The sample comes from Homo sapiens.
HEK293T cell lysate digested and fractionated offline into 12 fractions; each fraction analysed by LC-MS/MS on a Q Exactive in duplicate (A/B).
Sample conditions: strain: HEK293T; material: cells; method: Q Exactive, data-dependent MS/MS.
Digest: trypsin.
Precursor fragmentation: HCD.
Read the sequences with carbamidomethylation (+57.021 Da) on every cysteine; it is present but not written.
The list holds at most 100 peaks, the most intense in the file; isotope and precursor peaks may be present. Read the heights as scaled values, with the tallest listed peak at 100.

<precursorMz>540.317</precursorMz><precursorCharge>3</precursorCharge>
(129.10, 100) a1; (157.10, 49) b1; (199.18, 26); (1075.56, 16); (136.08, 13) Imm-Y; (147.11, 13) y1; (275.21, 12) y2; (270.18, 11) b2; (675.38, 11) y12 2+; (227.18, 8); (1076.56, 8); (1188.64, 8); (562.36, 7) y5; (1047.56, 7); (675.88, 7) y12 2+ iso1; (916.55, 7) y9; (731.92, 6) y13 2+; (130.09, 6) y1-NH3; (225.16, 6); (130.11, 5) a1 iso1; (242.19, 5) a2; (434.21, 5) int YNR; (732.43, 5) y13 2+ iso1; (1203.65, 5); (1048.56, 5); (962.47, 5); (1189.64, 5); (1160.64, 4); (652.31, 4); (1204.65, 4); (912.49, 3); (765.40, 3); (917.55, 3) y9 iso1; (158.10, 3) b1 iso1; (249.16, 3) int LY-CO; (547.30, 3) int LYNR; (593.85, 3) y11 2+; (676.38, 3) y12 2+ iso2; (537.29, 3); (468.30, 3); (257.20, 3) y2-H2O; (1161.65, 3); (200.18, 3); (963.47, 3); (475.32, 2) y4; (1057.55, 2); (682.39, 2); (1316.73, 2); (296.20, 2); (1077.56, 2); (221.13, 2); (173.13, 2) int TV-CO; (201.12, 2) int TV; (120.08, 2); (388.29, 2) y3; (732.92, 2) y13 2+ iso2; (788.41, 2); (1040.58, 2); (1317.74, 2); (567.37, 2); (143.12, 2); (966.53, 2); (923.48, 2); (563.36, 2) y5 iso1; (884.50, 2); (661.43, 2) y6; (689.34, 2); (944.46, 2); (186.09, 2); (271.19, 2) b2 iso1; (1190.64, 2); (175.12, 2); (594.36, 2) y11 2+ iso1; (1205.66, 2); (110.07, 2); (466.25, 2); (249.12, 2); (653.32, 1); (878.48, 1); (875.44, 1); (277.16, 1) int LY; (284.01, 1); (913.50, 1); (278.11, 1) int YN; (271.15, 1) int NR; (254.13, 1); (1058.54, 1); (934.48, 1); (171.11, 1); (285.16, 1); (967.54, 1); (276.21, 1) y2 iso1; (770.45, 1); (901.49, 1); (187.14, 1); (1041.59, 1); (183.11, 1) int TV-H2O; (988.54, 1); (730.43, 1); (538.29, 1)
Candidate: (carb)-LLYNRPGTVSSLKK (very high, 99%)
PTMs: carbamylation on the N-terminus
Monoisotopic mass: 1617.9202 Da
From protein: Protein DEK (DEK, P35659)
Protein positions: 112-125
Organism: Homo sapiens
Measured neutral mass: 1617.929 Da
Residues whose order the peaks leave open: N4-R5, P6-T8